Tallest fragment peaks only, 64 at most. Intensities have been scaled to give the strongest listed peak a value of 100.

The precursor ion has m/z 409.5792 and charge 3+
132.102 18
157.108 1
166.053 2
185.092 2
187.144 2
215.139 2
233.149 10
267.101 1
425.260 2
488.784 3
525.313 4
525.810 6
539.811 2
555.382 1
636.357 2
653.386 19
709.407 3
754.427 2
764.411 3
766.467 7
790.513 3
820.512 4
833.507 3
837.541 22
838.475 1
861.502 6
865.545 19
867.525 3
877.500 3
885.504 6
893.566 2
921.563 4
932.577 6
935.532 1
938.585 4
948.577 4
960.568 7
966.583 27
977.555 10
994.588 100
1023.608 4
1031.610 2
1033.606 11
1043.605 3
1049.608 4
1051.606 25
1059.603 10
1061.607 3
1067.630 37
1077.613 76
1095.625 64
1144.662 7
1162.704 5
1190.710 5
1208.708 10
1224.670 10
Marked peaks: y1 +L (132.102) | y2 +T (233.149) | b5 (653.386) | b6 +L (766.467) | b8 +VE (994.588) | b9 +T (1095.625) | y2-H2O (215.139) | b5-NH3 (636.357) | b8-NH3 (977.555) | b8-H2O²⁺ (488.784) | b9-H2O (1077.613) | a8 (966.583) | a9 (1067.630)
Putative peptide: RPRKDLVETL (confident)
Monoisotopic mass: 1225.7143 Da
Mass error: +1.2 ppm
Share of listed intensity explained: 62%
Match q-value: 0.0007
Species: Homo sapiens
Observed mass: 1225.716 Da
Stretches of unproven order: R1-D5, V7-E8

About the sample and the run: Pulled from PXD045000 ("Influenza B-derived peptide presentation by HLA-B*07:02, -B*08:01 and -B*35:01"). The sample originates from Homo sapiens. Sample details: strain: C1R.B*07:02; material: B-lymphoblastoid cells; genotype: transfected with HLA-B*07:02; treatment: uninfected; extract: HLA class I peptides immunopurified with W6/32 antibody; fraction: pool 7. Measurement was carried out with no protease digestion. These spectra were measured on Q Exactive.